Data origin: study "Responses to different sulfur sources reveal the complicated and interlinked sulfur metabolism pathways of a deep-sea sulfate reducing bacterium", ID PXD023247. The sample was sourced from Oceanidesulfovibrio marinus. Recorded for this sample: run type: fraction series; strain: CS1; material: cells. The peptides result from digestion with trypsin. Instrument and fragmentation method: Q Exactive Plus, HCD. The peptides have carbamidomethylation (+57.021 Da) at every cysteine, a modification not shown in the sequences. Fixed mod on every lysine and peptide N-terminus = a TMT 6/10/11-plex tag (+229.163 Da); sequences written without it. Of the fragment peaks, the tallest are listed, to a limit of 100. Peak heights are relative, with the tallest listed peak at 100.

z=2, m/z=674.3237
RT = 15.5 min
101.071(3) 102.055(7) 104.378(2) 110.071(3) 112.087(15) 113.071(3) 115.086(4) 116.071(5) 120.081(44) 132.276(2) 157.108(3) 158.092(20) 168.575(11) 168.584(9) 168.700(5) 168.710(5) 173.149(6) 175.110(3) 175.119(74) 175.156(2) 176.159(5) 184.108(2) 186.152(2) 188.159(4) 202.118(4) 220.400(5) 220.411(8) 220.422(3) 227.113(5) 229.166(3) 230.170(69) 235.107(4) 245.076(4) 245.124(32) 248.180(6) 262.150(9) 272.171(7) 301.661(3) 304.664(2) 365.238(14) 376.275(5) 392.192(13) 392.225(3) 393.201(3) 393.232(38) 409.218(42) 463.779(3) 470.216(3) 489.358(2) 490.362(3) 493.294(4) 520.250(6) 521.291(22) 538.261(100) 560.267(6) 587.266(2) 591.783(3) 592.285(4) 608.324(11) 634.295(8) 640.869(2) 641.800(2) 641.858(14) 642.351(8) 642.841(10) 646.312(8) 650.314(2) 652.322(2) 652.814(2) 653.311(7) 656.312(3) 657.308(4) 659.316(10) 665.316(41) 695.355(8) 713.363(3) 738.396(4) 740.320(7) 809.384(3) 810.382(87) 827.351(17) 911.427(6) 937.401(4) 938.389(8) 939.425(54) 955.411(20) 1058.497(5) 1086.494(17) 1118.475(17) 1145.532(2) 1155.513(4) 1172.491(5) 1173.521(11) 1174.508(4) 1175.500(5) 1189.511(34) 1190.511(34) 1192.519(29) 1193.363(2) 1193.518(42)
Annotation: y1+ at 175.119, y2+ at 262.150, y3+ at 409.218, y4+ at 538.261, y6+ at 740.320, y7+ at 827.351, y8+ at 955.411, b1+ at 393.232, b2+ at 521.291, b3+ at 608.324, b4+ at 695.355, b5+ at 810.382, b6+ at 939.425, b7+ at 1086.494, b8+ at 1173.521, y1-H2O+ at 157.108, y1-NH3+ at 158.092, y2-NH3+ at 245.124, y3-NH3+ at 392.192, y4-H2O+ at 520.250, y8-H2O+ at 937.401, y8-NH3+ at 938.389, b8-H2O+ at 1155.513, a1+ at 365.238, a2+ at 493.294, a6+ at 911.427, a7+ at 1058.497, a8+ at 1145.532, p-H2O++ at 665.316, internal FS at 235.107, internal DE at 245.076, immonium Q at 101.071, immonium E at 102.055, immonium R-NH3 at 112.087, immonium F at 120.081, cleaved tag at 230.170
Top hit: YQSSDEFSR (secure)
Calculated monoisotopic mass: 1346.6305 Da
Precursor mass error: +1.7 ppm
Explained intensity: 66%
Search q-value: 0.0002
Species: Oceanidesulfovibrio marinus
Order not fixed by the main ion series: none